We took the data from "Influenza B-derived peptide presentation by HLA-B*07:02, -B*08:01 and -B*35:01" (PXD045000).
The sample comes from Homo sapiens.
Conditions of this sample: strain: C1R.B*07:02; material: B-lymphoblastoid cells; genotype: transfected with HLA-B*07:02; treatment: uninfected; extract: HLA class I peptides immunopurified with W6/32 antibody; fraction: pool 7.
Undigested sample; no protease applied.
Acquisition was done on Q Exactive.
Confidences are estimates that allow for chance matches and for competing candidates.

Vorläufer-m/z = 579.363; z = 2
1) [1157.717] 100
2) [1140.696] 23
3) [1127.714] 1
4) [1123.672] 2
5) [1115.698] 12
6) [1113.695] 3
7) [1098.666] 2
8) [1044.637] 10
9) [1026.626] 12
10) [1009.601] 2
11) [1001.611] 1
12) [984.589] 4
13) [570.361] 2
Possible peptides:
1. RIRSKTQRL | 90%
Modifications: none | Elemental formula: C48H92N20O13 | Intensity explained: 69% | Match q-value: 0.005 | From protein: Telomere length regulation protein TEL2 homolog (TELO2, Q9Y4R8) | Residues: 668-676
Identified fragments:
| m/z | ion |
|---|---|
| 1001.611 | y8 |
| 1026.626 | b8 |
| 984.589 | y8-NH3 |
| 1009.601 | b8-NH3 |
| 570.361 | p-H2O++ |
| 1157.717 | p |